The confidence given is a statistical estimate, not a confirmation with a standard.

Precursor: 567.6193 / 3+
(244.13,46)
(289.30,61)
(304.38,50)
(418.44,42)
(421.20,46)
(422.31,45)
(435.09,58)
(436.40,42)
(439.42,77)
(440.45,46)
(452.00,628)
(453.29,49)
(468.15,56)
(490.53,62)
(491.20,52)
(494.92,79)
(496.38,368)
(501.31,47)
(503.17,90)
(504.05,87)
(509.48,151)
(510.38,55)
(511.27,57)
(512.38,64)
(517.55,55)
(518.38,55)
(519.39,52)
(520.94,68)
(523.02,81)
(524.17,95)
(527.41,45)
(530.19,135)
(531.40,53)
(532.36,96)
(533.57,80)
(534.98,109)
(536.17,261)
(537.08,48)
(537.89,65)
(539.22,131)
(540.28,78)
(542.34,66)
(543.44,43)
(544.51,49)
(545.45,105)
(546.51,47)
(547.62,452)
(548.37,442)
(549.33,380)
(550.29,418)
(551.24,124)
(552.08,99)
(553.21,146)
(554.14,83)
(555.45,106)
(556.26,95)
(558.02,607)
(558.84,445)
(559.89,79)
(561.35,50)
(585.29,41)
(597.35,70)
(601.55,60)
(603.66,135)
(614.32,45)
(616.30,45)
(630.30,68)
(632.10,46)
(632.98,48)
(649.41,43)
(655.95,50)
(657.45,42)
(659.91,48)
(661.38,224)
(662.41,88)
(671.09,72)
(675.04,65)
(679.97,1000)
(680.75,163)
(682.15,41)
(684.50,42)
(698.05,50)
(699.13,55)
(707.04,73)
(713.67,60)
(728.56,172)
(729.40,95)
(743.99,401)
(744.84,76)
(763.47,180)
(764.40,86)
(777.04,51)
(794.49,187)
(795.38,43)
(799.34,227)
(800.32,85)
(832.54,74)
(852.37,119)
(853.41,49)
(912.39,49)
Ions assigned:
289.30,y2+ +NR
661.38,y5+ +NEE
452.00,y7++ +LK
509.48,y8++ +D
679.97,y11++ +PED
743.99,y12++ +K
496.38,y12+++
794.49,y13++ +T
684.50,b6+
799.34,b7+ +D
530.19,y13+++ or y4-NH3+
662.41,y5+ M+1
800.32,b7+ M+1
ID: ITKPEDDLKNEENR (almost certain, 99%)
Molecular formula: C70H117N21O28
Monoisotopic mass: 1699.8377 Da
Explained intensity: 29%
Backbone bonds with an ion: 7 of 13
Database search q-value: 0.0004
Protein match: Zinc finger protein (BEMITA_LOCUS9067, A0A9P0CG37)
Location: 191-204
Order not shown by the fragments: P4-D6, L8-K9, N10-E12, N13-R14

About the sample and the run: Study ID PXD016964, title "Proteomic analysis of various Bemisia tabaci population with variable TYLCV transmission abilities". Taxonomy: Bemisia tabaci. Recorded for this sample: material: whole adult insects; medium: cotton seedlings. Enzyme: trypsin. Measurements were performed with LTQ Orbitrap Velos as the instrument. Fragments were measured at unit resolution, so match them within 0.5 m/z.